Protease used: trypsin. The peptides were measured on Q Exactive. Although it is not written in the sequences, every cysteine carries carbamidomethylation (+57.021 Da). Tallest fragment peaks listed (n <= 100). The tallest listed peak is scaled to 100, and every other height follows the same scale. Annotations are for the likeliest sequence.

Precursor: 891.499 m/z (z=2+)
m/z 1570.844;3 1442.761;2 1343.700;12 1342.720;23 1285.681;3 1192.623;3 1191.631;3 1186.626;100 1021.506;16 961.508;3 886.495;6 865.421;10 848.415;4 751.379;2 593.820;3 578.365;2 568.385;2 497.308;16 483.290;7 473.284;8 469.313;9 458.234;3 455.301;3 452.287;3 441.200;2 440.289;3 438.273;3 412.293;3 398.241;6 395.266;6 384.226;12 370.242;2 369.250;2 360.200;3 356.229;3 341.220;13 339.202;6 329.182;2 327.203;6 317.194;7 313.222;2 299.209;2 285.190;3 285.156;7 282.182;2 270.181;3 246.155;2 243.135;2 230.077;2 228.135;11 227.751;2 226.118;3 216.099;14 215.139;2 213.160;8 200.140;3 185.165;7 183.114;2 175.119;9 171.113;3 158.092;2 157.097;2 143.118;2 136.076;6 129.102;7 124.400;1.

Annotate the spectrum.
129.102  GV-CO internal
143.118  VA-CO internal
157.097  GV internal
158.092  y1-NH3
171.113  VA internal
175.119  y1
185.165  a2
213.160  b2
215.139  LT internal
226.118  PQ internal
228.135  VAG internal
246.155  y2
285.156  AGVG internal
313.222  a4
317.194  y3
327.203  VAGV internal
339.202  PQL internal
341.220  b4
412.293  a5
438.273  VPQL internal
440.289  b5
469.313  a6
497.308  b6
578.365  b7-H2O
593.820  y11²⁺
961.508  y9
1186.626  y11
1285.681  y12
1342.720  y13

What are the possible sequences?
IVAGVGVPQLTAIMDAAR (almost certain)